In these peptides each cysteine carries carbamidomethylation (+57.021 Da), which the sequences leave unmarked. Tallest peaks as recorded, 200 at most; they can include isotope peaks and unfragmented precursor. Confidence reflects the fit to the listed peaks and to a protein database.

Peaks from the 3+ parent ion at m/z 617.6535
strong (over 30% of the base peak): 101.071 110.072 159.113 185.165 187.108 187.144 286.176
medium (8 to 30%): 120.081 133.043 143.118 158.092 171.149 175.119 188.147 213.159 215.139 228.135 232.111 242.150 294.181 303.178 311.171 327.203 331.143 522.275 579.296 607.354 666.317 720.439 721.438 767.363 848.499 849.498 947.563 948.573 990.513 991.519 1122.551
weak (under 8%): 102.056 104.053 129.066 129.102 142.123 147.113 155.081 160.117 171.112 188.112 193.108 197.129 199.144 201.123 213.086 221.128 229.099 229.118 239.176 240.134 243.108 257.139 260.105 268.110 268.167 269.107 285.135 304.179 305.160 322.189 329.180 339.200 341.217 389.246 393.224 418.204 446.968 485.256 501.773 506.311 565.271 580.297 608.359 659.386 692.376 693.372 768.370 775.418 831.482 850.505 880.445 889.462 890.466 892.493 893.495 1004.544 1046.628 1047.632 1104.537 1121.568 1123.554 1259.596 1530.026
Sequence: GLCVLSVGANLTTFDGAR - high
Error: +1.6 ppm | Intensity explained: 19% | Backbone bonds with an ion: 10 of 17 | Source protein: IgGFc-binding protein (FCGBP, Q9Y6R7) | Residues: 5233-5250 | Order not shown by the fragments: G1-L2, V4-V7, G8-N10, G16-A17
What each peak is: 133.043 (immonium C(cam)) | 303.178 (y3) | 175.119 (y1) | 120.081 (immonium F) | 143.118 (a2) | 767.363 (y7) | 331.143 (b3) | 1122.551 (y11) | 666.317 (y6) | 158.092 (y1-NH3) | 768.370 (y7 13C) | 565.271 (y5) | 171.112 (b2) | 1123.554 (y11 13C) | 1104.537 (y11-H2O) | 418.204 (y4) | 304.179 (y3 13C) | 880.445 (y8)

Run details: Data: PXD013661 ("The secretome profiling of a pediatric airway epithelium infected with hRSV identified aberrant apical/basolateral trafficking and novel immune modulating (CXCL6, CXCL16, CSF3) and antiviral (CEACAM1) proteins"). Species: Homo sapiens. Sample conditions: material: well-differentiated pediatric bronchial epithelial cell culture secretome; time: 96 hours post-infection. enzyme=trypsin. Mass spectrometer Q Exactive, fragmentation HCD.